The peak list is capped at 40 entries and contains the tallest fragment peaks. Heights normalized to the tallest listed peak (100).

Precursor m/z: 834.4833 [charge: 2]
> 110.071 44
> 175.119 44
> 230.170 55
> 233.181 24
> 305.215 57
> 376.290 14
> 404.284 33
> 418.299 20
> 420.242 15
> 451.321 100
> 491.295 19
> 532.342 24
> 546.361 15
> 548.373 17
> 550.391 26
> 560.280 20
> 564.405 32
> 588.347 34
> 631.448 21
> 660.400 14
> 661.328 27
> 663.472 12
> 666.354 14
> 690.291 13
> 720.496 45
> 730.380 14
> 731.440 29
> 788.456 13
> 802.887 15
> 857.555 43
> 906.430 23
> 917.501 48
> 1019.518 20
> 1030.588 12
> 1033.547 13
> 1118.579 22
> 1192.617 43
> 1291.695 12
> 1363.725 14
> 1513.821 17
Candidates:
* [+304.2071]-WQGN[+0.9840]DIVVK[+304.2071], probability 75%
* [+304.2071]-WQ[+0.9840]GNDIVVK[+304.2071], probability 20%
These differ only in where the modification sits.
From protein: Scaffold protein ILK (Ilk, O55222) | Protein's organism: Mus musculus
Peak annotations (first sequence): {"451.32": "y1", "550.39": "y2", "491.30": "b1", "906.43": "b5", "1019.52": "b6", "1118.58": "b7", "631.45": "y3-H2O", "305.22": "intact tag"}

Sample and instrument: Source species: Mus musculus. Conditions of this sample: strain: C57BL/6J; genotype: wild type; mixed in run: ages 6, 15, 24 and 30 months. The digestion used trypsin. Recorded on Orbitrap Fusion Lumos.